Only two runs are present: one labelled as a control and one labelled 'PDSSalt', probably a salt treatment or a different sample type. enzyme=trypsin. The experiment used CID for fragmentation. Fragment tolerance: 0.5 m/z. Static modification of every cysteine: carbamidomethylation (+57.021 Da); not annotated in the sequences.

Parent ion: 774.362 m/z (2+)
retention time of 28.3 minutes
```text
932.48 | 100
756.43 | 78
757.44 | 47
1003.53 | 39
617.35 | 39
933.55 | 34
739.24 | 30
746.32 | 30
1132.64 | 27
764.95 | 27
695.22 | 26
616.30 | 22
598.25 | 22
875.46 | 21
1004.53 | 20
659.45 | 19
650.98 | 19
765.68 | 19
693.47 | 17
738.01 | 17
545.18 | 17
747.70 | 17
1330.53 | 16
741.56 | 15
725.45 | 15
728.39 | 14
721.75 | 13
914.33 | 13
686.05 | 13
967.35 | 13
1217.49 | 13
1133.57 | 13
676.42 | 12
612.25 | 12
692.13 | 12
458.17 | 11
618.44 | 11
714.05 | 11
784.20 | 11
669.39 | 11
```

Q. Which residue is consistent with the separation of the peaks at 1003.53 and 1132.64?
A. For a gap of 129.11, the match is glutamate (E), with residue mass 129.04.

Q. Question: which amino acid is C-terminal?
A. K, lysine.

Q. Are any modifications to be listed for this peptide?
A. No, none to report.

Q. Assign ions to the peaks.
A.
- y7, 617.35
- y8, 746.32
- y9, 875.46
- y10, 932.48
- y11, 1003.53
- y12, 1132.64
- y16²⁺, 739.24
- b6, 545.18
- b7, 616.30
- b14, 1217.49
- b15, 1330.53
- y8-H2O, 728.39
- y14-H2O²⁺, 650.98
- b7-H2O, 598.25
- precursor-H2O²⁺, 765.68
- y7 iso1, 618.44
- y10 iso1, 933.55
- y11 iso1, 1004.53
- y12 iso1, 1133.57

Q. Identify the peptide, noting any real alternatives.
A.
1) ASAGEEAGEESGAALAK	85%

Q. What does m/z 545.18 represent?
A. You are looking at b6 at m/z 545.18, which corresponds to the first 6 residues (ASAGEE), charge 1+.